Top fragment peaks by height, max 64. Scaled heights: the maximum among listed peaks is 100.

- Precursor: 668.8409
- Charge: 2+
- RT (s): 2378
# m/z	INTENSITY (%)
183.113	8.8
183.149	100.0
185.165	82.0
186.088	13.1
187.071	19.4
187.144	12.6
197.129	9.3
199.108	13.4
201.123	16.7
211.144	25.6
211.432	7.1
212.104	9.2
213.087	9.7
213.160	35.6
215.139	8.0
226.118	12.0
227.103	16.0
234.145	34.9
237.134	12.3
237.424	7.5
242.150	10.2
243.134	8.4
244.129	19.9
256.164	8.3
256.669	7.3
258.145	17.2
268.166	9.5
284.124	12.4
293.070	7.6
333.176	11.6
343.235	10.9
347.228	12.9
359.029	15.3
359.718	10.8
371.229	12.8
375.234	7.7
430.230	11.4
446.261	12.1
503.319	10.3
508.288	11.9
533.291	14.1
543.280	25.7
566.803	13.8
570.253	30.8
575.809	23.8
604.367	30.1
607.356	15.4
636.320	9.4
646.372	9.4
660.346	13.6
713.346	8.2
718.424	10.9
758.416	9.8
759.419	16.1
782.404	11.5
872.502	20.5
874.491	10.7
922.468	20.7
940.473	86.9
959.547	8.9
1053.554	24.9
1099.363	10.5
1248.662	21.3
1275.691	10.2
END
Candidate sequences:
  GEPIGTLVHVGEE: 90%
Mods: none
Formula: C58H93N15O21
Cleavages seen: 5 of 12
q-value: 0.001
From protein: Uridylate kinase (pyrH, P59003)
Taxon: Chlorobaculum tepidum
Assignments: 187.071 b_2 | 268.166 int(PIG) | 284.124 b_3 | 371.229 int(GTLV) | 566.803 y_11-H2O^2 | 570.253 y_5 | 575.809 y_11^2 | 782.404 y_7 | 922.468 y_9-H2O | 940.473 y_9 | 1053.554 y_10

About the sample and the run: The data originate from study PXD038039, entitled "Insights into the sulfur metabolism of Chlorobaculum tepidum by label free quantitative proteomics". Organism of origin: Chlorobaculum tepidum TLS. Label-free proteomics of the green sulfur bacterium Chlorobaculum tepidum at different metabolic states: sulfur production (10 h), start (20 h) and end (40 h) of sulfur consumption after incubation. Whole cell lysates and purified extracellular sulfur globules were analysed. The sample: material: extracellular sulfur globules; time: 40 hours post incubation. The peptides come from proteins digested with trypsin. Fragmentation: HCD.